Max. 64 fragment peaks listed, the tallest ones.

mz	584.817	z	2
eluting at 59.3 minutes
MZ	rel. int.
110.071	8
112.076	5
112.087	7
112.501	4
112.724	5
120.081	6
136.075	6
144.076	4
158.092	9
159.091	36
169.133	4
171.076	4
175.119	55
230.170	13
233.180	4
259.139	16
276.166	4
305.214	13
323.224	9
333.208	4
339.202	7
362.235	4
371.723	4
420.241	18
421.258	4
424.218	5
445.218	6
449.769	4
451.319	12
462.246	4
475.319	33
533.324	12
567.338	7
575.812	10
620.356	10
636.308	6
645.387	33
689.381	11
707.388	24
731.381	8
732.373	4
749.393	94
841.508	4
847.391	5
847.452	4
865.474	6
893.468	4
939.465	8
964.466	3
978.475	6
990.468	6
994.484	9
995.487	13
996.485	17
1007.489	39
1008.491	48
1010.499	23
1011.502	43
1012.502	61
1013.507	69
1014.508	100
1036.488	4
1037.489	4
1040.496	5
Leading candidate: [TMTpro]-DLSSWTR
Conf.: secure, 99%
Other candidates: none in contention
Modified residues: a TMTpro tag on the N-terminus | Molecular formula: C45[13C]7H82N12[15N]2O16 | Share of listed intensity explained: 35% | Bonds covered: 6 of 6 | Taxon: Homo sapiens | Precursor neutral mass: 1167.619 Da | Order taken from the database: none
Ion assignments: y1 = 175.119, y2 = 276.166, y3 = 462.246, y5 = 636.308, y6 = 749.393, b1 = 420.241, b2 = 533.324, b3 = 620.356, b4 = 707.388, b5 = 893.468, y1-17 = 158.092, y2-17 = 259.139, y3-17 = 445.218, y6-18 = 731.381, y6-17 = 732.373, b4-18 = 689.381, a5 = 865.474, precursor-18^2 = 575.812, imm R-17 = 112.087, imm W = 159.091, intact tag = 305.214

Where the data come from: Taxonomy: Homo sapiens. The protease here was trypsin. The peptide ions were fragmented by HCD; the mass spectrometer was Orbitrap Exploris 480.